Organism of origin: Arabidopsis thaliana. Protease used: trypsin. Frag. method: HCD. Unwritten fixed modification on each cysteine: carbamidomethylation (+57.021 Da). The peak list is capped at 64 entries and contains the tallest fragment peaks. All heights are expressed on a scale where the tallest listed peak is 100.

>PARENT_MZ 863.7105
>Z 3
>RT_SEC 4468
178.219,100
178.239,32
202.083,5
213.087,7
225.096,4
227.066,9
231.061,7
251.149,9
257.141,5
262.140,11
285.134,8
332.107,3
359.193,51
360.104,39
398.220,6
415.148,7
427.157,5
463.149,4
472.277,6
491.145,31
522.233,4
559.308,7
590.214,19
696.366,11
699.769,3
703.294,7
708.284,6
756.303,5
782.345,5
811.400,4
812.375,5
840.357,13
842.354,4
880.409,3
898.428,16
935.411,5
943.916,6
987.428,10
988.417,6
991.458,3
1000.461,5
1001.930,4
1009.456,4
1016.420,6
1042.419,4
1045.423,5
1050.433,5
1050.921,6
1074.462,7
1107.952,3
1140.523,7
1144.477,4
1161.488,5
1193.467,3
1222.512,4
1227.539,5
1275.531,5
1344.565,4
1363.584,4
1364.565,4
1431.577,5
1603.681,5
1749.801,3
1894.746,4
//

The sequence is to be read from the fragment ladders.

With a charge of 3+, the precursor at m/z 863.7105 amounts to 2588.110 Da as a neutral molecule.

y ions read from the C-terminal end; the starting point is water plus a proton (19.018):
y2 262.140: +243.122 = a gap that may be D + K, or R + S (this step gives no order)
y3 359.193: +97.053 = P
y4 472.277: +113.084 = L/I
y5 559.308: +87.031 = S
y6 696.366: +137.058 = H
y7 811.400: +115.034 = D
y8 898.428: +87.028 = S
y10 1140.523: +242.095 = a gap that may be N + Q (this step gives no order)
The gap from the last y ion to the whole peptide (MH+) is 1448.59, which corresponds to a gap, left open

In the b series, reading runs from the N-terminus and begins at a proton (1.007):
b ion 360.104: +359.097 = a gap, left open
b ion 491.145: +131.041 = M
b ion 590.214: +99.069 = V
b ion 703.294: +113.080 = L/I
b ion 840.357: +137.063 = H
b ion 987.428: +147.071 = F
b ion 1074.462: +87.034 = S
b ion 1161.488: +87.026 = S
b ion 1275.531: +114.043 = N

Given the precursor mass, the b ion at 1275.531 and the y ion at 1140.523 break bonds that are 174.07 apart: a mass that would fit S + S

These singly charged ions give only part of the sequence: {359.097}MVLHFSSN{174.07}{242.095}SDHSLP{243.122}. L is written for L/I.

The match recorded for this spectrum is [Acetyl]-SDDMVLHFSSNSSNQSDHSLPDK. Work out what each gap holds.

Gap 359.097 -> [Acetyl]-SDD (359.096)
Gap 174.07 -> SS (174.064)
Gap 242.095 -> NQ (242.102)
Gap 243.122 -> DK (243.122)
Peptide mass: 2588.109 Da (calculated).

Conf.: secure, 99%
Identified fragments:
202.08  SN internal
213.09  PD internal
225.10  HS internal
227.07  b2-H2O
231.06  DD internal
251.15  LH internal
257.14  HF-CO internal
262.14  y2
285.13  HF internal
332.11  a3
359.19  y3
360.10  b3
398.22  LHF internal
427.16  SDHS internal
463.15  a4
472.28  y4
491.15  b4
559.31  y5
590.21  b5
696.37  y6
703.29  b6
811.40  y7
840.36  b7
880.41  y8-H2O
898.43  y8
935.41  y17-NH3++
943.92  y17++
987.43  b8
991.46  y18-H2O++
1000.46  y18++
1009.46  y9-NH3
1050.92  b19-NH3++
1074.46  b9
1140.52  y10
1161.49  b10
1275.53  b11
1344.57  b12-H2O
1431.58  b13-H2O